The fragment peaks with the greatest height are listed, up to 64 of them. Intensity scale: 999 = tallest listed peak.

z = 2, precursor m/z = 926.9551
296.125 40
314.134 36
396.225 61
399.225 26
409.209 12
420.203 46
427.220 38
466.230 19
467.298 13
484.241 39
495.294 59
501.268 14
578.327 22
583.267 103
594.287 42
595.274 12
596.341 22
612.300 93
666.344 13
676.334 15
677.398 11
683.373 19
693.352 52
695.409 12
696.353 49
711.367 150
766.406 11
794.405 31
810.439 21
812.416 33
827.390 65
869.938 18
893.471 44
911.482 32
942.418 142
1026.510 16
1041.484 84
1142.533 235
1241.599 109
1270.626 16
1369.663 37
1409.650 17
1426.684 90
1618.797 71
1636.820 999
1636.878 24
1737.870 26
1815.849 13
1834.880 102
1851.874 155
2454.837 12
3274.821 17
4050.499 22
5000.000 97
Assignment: DTPIGQVTVDMIYGGMR (99%)
Molecular formula: C79H129N21O26S2
Mass error: +5.3 ppm
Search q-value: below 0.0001
Order not fixed by the main ion series: G14-R17
Matched peaks: y4 420.203; y5 583.267; y6 696.353; y7 827.390; y8 942.418; y9 1041.484; y10 1142.533; y11 1241.599; y12 1369.663; y13 1426.684; y15 1636.820; y16 1737.870; b3 314.134; b4 427.220; b5 484.241; b6 612.300; b7 711.367; b8 812.416; b9 911.482; b10 1026.510; b12 1270.626; y12-H2O(2+) 676.334; y13-NH3 1409.650; y15-H2O 1618.797; b3-H2O 296.125; b4-H2O 409.209; b5-H2O 466.230; b6-H2O 594.287; b6-NH3 595.274; b7-H2O 693.352; b8-H2O 794.405; b9-H2O 893.471; a4 399.225; a7 683.373; int(PIGQ) 396.225; int(PIGQV) 495.294; int(PIGQVT) 596.341

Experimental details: Taxonomy: Adineta vaga. Experimental condition: material: whole animal soluble protein extract. Proteolysis was carried out with trypsin. Measured on timsTOF Pro.